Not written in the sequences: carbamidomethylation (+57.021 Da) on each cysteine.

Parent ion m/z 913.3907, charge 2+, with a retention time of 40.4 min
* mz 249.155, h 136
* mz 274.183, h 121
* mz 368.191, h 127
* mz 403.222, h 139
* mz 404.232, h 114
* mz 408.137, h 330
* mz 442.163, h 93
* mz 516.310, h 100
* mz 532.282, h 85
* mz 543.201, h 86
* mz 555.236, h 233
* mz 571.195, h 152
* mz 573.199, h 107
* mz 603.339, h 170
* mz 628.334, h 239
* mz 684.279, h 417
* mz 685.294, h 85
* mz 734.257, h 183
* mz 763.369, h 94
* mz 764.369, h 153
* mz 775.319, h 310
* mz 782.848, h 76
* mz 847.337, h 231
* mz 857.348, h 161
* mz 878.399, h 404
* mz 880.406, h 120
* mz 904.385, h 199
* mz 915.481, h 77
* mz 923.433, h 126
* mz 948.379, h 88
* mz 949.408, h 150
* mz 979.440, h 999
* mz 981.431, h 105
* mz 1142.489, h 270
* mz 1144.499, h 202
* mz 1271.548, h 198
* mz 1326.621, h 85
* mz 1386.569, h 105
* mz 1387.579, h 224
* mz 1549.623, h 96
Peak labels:
* 274.183 = y2 +VR
* 403.222 = y3 +E
* 516.310 = y4 +L
* 603.339 = y5 +S
* 763.369 = y6 +C
* 878.399 = y7 +D
* 979.440 = y8 +T
* 1142.489 = y9 +Y
* 1271.548 = y10 +E
* 1386.569 = y11 +D
* 1549.623 = y12 +Y
* 775.319 = y12++
* 555.236 = b4
* 684.279 = b5 +E
* 847.337 = b6 +Y
* 948.379 = b7 +T
* 249.155 = a2
* 904.385 = p-H2O++
* 408.137 = int. YDE
* 571.195 = int. YYDE
ID: IYYDEYTDCSLEVR (near certain)
Mods: only the fixed ones
Formula: C80H116N18O29S
Calculated mass: 1824.7876 Da
Mass error: -11.4 ppm
Backbone bonds with an ion: 11 of 13
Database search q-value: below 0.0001
Observed mass: 1824.767 Da
Specificity: one end was not made by the enzyme

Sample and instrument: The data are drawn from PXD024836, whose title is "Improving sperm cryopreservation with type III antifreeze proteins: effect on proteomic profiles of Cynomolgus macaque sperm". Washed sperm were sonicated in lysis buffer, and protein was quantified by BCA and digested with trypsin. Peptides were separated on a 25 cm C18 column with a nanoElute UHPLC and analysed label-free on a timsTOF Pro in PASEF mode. Recorded for this sample: organism: Macaca fascicularis; material: sperm. The proteins had been digested by trypsin. Run on timsTOF Pro.